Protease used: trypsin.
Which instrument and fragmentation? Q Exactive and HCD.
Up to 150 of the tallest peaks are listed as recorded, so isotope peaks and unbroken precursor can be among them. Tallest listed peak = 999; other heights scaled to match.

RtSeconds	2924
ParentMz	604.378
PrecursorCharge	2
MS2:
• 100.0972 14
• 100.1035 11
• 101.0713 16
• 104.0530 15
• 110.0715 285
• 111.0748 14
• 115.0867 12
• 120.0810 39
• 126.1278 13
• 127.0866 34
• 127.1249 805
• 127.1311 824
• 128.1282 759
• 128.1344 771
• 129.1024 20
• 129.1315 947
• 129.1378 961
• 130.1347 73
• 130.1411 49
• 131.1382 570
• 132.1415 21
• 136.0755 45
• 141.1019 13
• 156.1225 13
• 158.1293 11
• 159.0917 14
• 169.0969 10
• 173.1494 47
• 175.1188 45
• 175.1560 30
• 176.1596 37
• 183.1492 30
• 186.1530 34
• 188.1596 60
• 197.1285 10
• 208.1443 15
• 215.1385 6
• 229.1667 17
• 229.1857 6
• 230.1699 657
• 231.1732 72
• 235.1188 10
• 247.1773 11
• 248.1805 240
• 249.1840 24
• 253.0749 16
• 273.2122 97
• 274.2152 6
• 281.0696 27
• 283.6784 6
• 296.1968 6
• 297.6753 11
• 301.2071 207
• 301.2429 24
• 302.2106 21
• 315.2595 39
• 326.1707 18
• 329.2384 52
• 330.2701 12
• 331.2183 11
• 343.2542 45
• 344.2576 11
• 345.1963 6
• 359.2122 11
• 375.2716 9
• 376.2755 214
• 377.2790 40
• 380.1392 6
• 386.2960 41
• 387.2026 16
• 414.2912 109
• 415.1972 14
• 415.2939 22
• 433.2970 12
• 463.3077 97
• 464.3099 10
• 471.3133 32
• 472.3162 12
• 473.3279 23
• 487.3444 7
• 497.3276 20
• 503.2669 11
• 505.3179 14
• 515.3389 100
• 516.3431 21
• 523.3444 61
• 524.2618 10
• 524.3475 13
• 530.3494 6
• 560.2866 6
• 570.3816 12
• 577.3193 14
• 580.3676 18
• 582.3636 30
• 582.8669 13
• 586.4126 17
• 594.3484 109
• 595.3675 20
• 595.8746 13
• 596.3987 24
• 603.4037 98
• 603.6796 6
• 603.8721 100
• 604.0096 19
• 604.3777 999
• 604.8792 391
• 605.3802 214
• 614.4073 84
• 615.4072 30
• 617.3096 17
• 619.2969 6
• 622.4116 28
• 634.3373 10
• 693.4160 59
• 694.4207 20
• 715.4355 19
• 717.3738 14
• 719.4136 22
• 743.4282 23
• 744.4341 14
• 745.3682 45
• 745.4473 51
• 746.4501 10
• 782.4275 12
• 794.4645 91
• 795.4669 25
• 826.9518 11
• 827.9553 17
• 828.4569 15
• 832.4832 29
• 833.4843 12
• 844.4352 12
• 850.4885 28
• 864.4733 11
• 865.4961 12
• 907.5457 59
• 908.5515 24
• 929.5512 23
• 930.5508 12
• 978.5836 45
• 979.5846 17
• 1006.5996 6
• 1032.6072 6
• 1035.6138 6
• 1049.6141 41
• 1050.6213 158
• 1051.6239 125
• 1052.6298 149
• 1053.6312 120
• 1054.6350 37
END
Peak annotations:
604.3777 prec++
129.1378 tag reporter
129.1315 tag reporter
127.1311 tag reporter
127.1249 tag reporter
128.1344 tag reporter
128.1282 tag reporter
230.1699 whole tag
131.1382 tag reporter
604.8792 prec++ isotope
376.2755 y1+
605.3802 prec++ 2nd isotope
414.2912 b2+
594.3484 y3+
515.3389 b3+
463.3077 y2+
794.4645 y5+
614.4073 b4+
130.1347 tag reporter
231.1732 whole tag isotope
693.4160 y4+
745.4473 b5+
130.1411 tag reporter
343.2542 b1+
386.2960 a2+
377.2790 y1+ isotope
315.2595 a1+
615.4072 b4+ isotope
832.4832 b6+
795.4669 y5+ isotope
596.3987 b4-H2O+
415.2939 b2+ isotope
132.1415 tag reporter isotope
516.3431 b3+ isotope
694.4207 y4+ isotope
497.3276 b3-H2O+
595.3675 prec-H2O++
586.4126 a4+
104.0530 M immonium
577.3193 y3-NH3+
595.8746 prec-H2O++ isotope
126.1278 tag reporter
833.4843 b6+ isotope
865.4961 y6+
344.2576 b1+ isotope
746.4501 b5+ isotope
464.3099 y2+ isotope
487.3444 a3+
Proposed peptide: [TMT6plex]-LATVMSK[TMT6plex]
Est. probability: 99%
Modified residues: a TMT 6/10/11-plex tag on the N-terminus and a TMT 6/10/11-plex tag on K7 | Bond coverage: 6 of 6 | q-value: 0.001 | Neutral mass: 1206.741 Da | Order taken from the database: none